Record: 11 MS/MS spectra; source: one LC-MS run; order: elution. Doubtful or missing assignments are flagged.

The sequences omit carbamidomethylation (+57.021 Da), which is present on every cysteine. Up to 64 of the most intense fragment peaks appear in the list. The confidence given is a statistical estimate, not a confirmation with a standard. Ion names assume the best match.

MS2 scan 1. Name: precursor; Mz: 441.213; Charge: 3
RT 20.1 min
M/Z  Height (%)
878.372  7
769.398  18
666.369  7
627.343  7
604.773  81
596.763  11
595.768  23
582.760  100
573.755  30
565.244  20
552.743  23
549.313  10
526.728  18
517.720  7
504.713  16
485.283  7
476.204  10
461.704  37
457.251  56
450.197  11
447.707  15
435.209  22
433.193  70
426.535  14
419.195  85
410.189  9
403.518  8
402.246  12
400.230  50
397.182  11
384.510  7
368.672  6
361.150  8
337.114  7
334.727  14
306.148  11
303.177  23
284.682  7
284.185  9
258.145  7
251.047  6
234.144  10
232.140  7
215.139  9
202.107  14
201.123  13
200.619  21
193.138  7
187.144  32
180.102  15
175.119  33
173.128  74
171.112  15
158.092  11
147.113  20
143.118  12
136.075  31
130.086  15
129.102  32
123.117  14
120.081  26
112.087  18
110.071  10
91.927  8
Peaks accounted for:
112.09  immonium R-NH3
143.12  a2+
158.09  y1-NH3+
171.11  b2+
175.12  y1+
200.62  y4++
232.14  y2+
258.15  internal-GVT
303.18  y3+
361.15  y7++
384.51  y11+++
400.23  y4+
403.52  y12+++
435.21  p-H2O+++
457.25  y5+
476.20  y9++
517.72  y10-H2O++
526.73  y10++
595.77  y12-H2O++
604.77  y12++
Proposed peptide: IGVTMVPEGPAGR, carrying a calcium ion in place of two protons (+37.947 Da) at an undetermined site
Est. probability: 0.90
Measured neutral mass: 1320.617 Da

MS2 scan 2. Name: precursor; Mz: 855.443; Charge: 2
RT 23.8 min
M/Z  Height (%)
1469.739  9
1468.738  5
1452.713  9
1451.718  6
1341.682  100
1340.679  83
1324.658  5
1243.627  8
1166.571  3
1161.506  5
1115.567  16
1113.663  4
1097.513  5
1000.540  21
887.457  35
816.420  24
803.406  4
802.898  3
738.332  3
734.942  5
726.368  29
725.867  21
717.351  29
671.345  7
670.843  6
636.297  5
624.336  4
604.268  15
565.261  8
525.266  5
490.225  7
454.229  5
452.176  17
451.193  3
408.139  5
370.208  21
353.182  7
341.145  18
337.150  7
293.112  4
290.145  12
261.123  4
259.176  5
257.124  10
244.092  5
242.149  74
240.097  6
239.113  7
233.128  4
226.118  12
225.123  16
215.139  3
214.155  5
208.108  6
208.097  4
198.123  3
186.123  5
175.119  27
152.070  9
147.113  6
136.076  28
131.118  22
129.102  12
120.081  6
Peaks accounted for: none
Proposed peptide: no reliable match
Measured neutral mass: 1708.871 Da

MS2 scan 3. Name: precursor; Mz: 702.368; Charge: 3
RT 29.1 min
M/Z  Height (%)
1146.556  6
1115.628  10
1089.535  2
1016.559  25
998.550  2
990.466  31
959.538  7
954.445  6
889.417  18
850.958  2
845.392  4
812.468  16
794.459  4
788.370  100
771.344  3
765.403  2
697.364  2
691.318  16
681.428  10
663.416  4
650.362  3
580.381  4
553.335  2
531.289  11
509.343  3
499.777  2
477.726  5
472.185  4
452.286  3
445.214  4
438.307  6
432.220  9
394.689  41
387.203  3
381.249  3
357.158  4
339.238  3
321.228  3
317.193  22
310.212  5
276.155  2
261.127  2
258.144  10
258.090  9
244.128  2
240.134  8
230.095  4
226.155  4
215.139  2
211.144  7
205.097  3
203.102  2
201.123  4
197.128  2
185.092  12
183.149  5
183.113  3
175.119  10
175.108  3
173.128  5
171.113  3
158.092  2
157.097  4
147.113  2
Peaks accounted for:
147.11  y1+
240.13  b3-H2O+
258.14  b3+
276.16  y2+
765.40  y15++
Proposed peptide: SGIM(ox)AVASGYHDIVIAAGVEK isolated at M+1
Est. probability: 0.15
Could also be: MHPLSPEGRILDGIREER (0.10)
Measured neutral mass: 2104.082 Da (M+1 peak)

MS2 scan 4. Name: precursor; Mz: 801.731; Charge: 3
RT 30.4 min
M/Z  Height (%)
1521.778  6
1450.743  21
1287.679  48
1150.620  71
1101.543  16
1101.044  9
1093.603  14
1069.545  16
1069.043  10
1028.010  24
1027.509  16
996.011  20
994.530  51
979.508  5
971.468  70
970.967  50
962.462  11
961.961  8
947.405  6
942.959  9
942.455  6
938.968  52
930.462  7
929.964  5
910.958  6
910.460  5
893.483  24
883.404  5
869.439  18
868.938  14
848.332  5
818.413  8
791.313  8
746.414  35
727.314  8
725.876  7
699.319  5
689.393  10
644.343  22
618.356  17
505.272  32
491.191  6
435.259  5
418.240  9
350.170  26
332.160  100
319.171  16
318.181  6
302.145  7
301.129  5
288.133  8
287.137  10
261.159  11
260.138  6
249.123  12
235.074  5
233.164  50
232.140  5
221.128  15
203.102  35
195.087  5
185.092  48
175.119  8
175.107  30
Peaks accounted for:
175.12  y1+
232.14  y2+
287.14  internal-TNA
302.15  y3-NH3+
318.18  internal-FIG
319.17  y3+
418.24  y4+
505.27  y5+
618.36  y6+
644.34  y13++
689.39  y7+
725.88  y14++
746.41  y8+
818.41  y16++
868.94  y17++
869.44  y17++ M+1
883.40  b17-H2O++
893.48  y9+
994.53  y10+
1093.60  y11+
1150.62  y12+
1287.68  y13+
1450.74  y14+
1521.78  y15+
Proposed peptide: TN(deam)FIGMTNAYHGVTFGALSVSGR isolated at M+2
Est. probability: 0.55
Could also be: TNFIGMTNAYHGVTFGALSVSGR isolated at M+3 (0.35)
Measured neutral mass: 2402.171 Da (M+2 peak)

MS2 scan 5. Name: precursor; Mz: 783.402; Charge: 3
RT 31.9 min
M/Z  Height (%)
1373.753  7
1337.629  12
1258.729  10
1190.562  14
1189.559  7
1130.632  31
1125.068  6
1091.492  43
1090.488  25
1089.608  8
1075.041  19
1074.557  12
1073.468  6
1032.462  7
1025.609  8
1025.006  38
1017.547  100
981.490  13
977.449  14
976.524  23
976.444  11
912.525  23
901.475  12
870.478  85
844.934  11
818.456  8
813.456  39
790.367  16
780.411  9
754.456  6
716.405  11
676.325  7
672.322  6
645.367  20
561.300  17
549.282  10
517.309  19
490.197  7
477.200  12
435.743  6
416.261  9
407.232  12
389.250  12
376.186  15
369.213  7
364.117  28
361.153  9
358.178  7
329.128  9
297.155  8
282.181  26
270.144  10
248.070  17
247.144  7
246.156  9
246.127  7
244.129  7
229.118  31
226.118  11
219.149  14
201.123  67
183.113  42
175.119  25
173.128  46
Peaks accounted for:
173.13  a2+
175.12  y1+
183.11  b2-H2O+
201.12  b2+
219.15  internal-VF-CO
226.12  internal-GPA
246.16  y2+
247.14  internal-VF
248.07  internal-SC
282.18  b3-H2O+
297.16  internal-PAQ
361.15  internal-SCL
369.21  b4-H2O+
407.23  y8++
416.26  y4+
435.74  y9++
490.20  internal-SCLE
517.31  y5+
645.37  y6+
716.41  y7+
780.41  y15++
813.46  y8+
844.93  y16++
870.48  y9+
901.48  y17++
981.49  y18++
1017.55  y10+
1025.01  y19++
1125.07  y21++
1258.73  y12+
1373.75  y13+
Proposed peptide: VTVSCLEDADK(me)VFGPAQTAVAR
Est. probability: 0.30
Could also be: VTVSCLEDAD(me)KVFGPAQTAVAR (0.30); VTVSCLED(me)ADKVFGPAQTAVAR (0.05)
Measured neutral mass: 2347.184 Da

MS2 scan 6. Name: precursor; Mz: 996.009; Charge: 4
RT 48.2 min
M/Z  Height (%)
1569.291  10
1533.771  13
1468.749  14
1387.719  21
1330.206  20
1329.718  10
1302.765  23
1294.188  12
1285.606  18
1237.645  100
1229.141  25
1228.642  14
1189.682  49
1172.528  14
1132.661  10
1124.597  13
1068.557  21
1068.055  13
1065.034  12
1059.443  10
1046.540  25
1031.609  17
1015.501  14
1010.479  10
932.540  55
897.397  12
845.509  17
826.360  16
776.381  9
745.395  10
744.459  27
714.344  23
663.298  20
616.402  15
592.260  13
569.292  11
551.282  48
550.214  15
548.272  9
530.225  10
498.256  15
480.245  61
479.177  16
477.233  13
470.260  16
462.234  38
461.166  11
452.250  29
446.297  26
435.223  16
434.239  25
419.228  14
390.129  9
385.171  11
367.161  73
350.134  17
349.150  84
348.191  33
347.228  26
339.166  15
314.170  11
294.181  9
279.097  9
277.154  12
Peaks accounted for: none
Proposed peptide: no reliable match
Measured neutral mass: 3980.007 Da

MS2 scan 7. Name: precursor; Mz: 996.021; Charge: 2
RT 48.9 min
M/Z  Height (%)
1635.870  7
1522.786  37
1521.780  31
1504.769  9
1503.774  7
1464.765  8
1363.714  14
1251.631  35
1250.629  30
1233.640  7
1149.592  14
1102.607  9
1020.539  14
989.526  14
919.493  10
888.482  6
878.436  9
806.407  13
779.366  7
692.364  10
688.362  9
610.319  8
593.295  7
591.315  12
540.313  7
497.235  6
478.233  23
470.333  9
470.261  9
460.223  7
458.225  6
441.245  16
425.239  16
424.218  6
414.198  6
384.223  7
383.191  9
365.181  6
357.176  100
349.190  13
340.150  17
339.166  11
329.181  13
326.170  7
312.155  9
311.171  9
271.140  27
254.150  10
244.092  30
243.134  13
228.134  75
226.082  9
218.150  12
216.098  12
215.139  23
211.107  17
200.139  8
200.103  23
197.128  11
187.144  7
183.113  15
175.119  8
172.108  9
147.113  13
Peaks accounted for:
147.11  y1+
187.14  internal-TL-CO
197.13  internal-TL-H2O
200.14  a2+
211.11  b2-NH3+
215.14  internal-TL
216.10  internal-NT
218.15  y2+
228.13  b2+
243.13  internal-Q(deam)I
244.09  internal-NQ(deam)
329.18  a3+
339.17  b3-H2O+
340.15  b3-NH3+
349.19  y3+
357.18  b3+
414.20  internal-NQ(deam)IG
458.23  internal-ETLN
460.22  y4-H2O+
470.26  b4+
478.23  y4+
591.32  y5+
610.32  b6-H2O+
692.36  y6+
806.41  y7+
919.49  y8+
1020.54  y9+
1250.63  y11+
1251.63  y11+ M+1
1363.71  y12+
1464.77  y13+
1503.77  y14-H2O+
1504.77  y14-H2O+ M+1
1521.78  y14+
1522.79  y14+ M+1
Proposed peptide: LNQ(deam)IGTLTETLNTIEMAK
Est. probability: 0.99
PTMs: deamidation on Q3
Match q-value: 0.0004
Measured neutral mass: 1990.027 Da
Residues whose order the peaks leave open: L1-N2, T8-E9

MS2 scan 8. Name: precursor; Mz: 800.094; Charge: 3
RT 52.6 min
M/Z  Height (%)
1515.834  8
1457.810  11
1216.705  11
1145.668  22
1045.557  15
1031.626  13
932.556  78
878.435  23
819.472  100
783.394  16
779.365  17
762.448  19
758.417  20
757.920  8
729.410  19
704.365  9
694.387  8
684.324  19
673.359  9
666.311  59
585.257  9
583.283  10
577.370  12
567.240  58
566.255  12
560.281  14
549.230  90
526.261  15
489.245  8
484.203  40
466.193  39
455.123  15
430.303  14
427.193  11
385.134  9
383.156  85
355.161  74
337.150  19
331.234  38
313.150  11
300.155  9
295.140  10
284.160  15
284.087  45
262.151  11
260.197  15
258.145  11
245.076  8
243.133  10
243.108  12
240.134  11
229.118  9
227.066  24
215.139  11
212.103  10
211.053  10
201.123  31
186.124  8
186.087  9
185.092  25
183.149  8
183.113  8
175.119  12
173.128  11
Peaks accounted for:
173.13  internal-VT-CO
183.11  internal-VT-H2O
186.09  internal-AN
201.12  internal-VT
212.10  internal-GPG
227.07  b2+
240.13  internal-GVT-H2O
243.11  internal-GGQ
258.15  internal-GVT
260.20  y2+
284.09  b3+
313.15  internal-TGPG
331.23  y3+
355.16  a4+
383.16  b4+
427.19  internal-PGSAN
430.30  y4+
466.19  b5-H2O+
484.20  b5+
526.26  internal-PGSANV
567.24  b6-H2O+
577.37  y5+
585.26  b6+
666.31  b7-H2O+
684.32  b7+
729.41  y15++
757.92  y16++
762.45  y7+
783.39  b8+
819.47  y8+
932.56  y9+
1031.63  y10+
1145.67  y11+
1216.71  y12+
1457.81  y15+
Proposed peptide: EN(-nh3)GVTTVVTGPGSANVIGGQFVALK
Est. probability: 0.70
Measured neutral mass: 2397.260 Da

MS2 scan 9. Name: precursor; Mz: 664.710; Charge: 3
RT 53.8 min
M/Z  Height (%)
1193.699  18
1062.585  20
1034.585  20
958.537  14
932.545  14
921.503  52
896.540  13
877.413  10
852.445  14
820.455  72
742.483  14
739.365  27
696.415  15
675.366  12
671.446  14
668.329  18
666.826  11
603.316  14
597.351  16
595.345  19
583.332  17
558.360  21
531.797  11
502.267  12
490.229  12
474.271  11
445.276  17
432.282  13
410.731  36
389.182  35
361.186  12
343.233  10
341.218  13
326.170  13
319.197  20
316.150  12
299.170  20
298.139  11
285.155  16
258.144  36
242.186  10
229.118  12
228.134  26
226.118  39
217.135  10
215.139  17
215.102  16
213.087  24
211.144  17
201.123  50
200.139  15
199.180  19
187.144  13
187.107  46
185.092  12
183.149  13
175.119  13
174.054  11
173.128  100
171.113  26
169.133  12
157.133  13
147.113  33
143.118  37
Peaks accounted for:
147.11  y1+
173.13  a2+
200.14  y2-H2O+
201.12  b2+
258.14  b3+
285.16  internal-LGN
319.20  y3+
341.22  internal-NII
361.19  internal-GLW(kyn)
389.18  internal-PQY
410.73  y7++
432.28  y4+
474.27  internal-LGLW(kyn)
490.23  internal-TPQY
502.27  internal-PQYI
595.35  y5+
603.32  internal-PQYIT
820.46  y7+
921.50  y8+
958.54  b9+
1034.59  y9+
Proposed peptide: SLGLW(kyn)LGNIITPQYITAK
Est. probability: 0.80
Measured neutral mass: 1991.108 Da

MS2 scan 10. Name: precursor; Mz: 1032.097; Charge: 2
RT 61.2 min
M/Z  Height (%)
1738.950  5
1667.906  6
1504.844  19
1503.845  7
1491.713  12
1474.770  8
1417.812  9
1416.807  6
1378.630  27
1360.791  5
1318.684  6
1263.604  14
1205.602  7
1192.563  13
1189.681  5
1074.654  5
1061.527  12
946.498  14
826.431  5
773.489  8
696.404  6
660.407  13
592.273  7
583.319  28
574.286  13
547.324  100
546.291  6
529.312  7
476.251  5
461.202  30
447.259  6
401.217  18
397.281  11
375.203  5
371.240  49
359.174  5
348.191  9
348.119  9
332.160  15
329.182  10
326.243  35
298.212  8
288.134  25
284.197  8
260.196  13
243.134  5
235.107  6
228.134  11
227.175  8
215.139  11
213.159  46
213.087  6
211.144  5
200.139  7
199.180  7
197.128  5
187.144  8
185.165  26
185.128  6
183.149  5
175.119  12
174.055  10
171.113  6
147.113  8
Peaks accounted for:
147.11  y1+
185.17  a2+
213.16  b2+
228.13  internal-GGL
260.20  y2+
298.21  internal-ILA
326.24  b3+
348.19  internal-LAY
397.28  b4+
401.22  internal-IPW(kyn)
529.31  y9-NH3++
547.32  y4+
660.41  y5+
773.49  y6+
1074.65  y9+
1189.68  y10+
1416.81  y13+
1417.81  y13+ M+1
1503.85  y14+
Proposed peptide: VILAYSGGLDTSIIIPW(kyn)LK
Est. probability: 0.90
PTMs: oxidation to kynurenine on W17
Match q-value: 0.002
Measured neutral mass: 2062.179 Da
Residues whose order the peaks leave open: V1-I2, G7-L9, T11-I13, P16-W17

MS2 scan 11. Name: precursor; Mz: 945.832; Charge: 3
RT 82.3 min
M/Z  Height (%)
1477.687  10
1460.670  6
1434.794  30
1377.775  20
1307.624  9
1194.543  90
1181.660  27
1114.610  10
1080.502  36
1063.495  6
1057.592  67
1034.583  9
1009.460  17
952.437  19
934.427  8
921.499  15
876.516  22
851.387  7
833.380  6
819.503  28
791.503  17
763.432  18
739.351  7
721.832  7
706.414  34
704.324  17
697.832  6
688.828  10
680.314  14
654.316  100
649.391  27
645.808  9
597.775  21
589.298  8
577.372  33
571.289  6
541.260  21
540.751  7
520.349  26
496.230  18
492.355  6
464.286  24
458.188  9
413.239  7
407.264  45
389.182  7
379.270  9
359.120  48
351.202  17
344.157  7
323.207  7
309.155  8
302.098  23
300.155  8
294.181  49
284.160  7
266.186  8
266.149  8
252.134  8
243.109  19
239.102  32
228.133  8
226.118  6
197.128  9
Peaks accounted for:
228.13  internal-GLG
239.10  y2+
243.11  internal-GAN
252.13  internal-GPP
294.18  internal-PPV
300.16  internal-LEG
344.16  internal-TGAN
351.20  internal-GPPV
389.18  b3+
407.26  internal-PPVL
413.24  internal-LLEG
520.35  internal-PPVLL
541.26  internal-PQTVD
571.29  b5-H2O+
589.30  b5+
649.39  internal-PPVLLE
704.32  b6+
833.38  b7-H2O+
851.39  b7+
934.43  b8-H2O+
952.44  b8+
1009.46  b9+
1057.59  y10+
1080.50  b10+
1114.61  y11+
1194.54  b11+
1307.62  b12+
1477.69  b14-H2O+
Proposed peptide: YPQTVDFTGANLSTLLGPPVLLEGLGY
Est. probability: 0.90
PTMs: none
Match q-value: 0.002
Measured neutral mass: 2834.474 Da
Termini: one end was not made by the enzyme
Residues whose order the peaks leave open: Y1-Q3, T4-V5, S13-L16, P18-L25, G26-Y27

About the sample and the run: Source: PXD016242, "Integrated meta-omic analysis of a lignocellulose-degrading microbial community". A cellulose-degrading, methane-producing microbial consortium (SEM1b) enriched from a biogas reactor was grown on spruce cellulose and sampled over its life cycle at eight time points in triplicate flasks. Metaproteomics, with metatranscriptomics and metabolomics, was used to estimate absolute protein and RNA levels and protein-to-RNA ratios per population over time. The protease used was trypsin. The spectra come from Q Exactive, and fragmentation was by HCD.